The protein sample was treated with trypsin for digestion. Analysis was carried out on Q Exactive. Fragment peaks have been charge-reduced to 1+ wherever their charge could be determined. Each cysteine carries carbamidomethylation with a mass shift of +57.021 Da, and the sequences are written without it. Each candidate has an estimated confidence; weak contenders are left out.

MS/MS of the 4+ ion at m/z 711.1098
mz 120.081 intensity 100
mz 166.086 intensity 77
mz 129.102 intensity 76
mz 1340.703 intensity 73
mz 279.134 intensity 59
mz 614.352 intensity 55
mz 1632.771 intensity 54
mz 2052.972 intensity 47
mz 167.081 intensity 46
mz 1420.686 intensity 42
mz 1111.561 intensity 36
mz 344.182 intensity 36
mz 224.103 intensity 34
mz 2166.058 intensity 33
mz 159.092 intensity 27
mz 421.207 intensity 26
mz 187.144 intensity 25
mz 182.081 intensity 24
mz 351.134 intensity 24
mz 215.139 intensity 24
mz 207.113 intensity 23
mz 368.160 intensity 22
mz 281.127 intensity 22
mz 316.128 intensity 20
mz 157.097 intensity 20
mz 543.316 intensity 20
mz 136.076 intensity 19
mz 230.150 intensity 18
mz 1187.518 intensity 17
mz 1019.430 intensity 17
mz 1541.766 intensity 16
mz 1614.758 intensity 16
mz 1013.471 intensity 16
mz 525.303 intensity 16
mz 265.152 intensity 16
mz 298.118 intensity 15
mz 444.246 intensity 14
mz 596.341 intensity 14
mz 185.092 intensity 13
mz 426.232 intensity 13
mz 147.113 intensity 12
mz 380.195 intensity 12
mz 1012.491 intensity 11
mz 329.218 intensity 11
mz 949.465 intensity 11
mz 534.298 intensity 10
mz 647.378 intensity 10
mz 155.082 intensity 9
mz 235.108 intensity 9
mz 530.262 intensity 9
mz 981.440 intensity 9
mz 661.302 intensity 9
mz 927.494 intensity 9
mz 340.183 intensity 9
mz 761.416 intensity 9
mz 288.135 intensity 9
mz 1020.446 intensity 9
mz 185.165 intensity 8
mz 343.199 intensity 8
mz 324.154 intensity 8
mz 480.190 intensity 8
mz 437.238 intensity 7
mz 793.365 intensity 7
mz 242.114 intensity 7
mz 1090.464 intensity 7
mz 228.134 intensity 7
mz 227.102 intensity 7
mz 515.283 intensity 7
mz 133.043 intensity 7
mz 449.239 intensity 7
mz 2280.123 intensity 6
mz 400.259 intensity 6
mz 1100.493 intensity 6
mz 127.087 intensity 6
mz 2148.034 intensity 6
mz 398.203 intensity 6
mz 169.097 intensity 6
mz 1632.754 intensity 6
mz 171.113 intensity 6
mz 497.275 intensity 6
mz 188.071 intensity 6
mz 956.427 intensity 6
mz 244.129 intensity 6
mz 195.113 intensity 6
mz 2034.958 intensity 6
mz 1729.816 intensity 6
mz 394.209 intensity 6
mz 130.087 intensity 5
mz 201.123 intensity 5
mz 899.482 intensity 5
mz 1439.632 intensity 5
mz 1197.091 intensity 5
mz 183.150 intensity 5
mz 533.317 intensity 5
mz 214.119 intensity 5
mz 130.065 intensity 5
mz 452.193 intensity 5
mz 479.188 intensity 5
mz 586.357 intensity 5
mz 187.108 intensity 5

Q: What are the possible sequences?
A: VDKTVAPSTCSKPTCPPPELLGGPSVF, probability 0.99

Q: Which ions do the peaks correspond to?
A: 120.081 = immonium F, 133.043 = immonium C(cam), 166.086 = y1+, 187.108 = a2+, 224.103 = internal GPS-H2O, 228.134 = internal LGG, 242.114 = internal GPS, 265.152 = y2+, 324.154 = internal PPE, 329.218 = internal KTV, 343.199 = b3+, 400.259 = internal KTVA, 421.207 = internal PPPE, 426.232 = b4-H2O+, 437.238 = internal PPEL, 444.246 = b4+, 449.239 = y4+, 452.193 = internal CPPP, 525.303 = b5-H2O+, 530.262 = b10++, 543.316 = b5+, 586.357 = a6+, 596.341 = b6-H2O+, 614.352 = b6+, 647.378 = internal PPPELL, 661.302 = internal PSTCSK, 899.482 = b9+, 1197.091 = b23++, 1614.758 = b15-H2O+, 1632.771 = b15+, 1729.816 = b16+, 2034.958 = b19-H2O+, 2052.972 = b19+, 2148.034 = b20-H2O+, 2166.058 = b20+

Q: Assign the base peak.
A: The peak at m/z 120.081 comes from immonium F, that is, the immonium ion of phenylalanine.

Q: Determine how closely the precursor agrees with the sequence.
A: A theoretical m/z of 711.1095 puts the error at +0.4 ppm.

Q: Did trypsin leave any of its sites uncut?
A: Missed cleavage count: 1; located after K3.

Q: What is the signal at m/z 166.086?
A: For m/z 166.086, the assignment is y1+: the last residue (F), charge 1+.